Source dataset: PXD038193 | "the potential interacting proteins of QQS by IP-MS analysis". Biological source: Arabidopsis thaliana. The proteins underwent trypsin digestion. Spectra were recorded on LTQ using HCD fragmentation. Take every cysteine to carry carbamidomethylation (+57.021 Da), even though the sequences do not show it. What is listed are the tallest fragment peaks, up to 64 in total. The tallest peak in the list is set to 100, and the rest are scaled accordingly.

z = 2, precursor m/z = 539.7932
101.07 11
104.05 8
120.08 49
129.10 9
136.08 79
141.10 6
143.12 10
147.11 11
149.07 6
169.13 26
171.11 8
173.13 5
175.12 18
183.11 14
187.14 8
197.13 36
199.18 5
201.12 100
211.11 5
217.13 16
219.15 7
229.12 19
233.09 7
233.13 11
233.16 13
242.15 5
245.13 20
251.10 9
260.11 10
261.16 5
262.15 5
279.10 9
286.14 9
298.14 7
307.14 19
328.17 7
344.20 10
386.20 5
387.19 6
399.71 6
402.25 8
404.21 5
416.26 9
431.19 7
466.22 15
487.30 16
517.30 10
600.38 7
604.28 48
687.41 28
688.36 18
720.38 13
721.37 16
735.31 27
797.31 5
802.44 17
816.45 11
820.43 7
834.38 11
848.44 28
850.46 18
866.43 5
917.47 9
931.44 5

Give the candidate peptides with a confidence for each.
1) EVYGLIQEK | 99%

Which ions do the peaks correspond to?
101.07	Imm-Q
129.10	y1-H2O+
136.08	Imm-Y
147.11	y1+
201.12	a2+
211.11	b2-H2O+
229.12	b2+
386.20	y3-H2O+
387.19	y3-NH3+
404.21	y3+
431.19	b4-H2O+
517.30	y4+
687.41	y6+
850.46	y7+
Looks chimeric with: FPVMPAECK/2 at m/z 539.76, with b2+ 245.13, y2+ 307.14, b3+ 344.20, y5+ 604.28, y6+ 735.31, y7+ 834.38, y8+ 931.44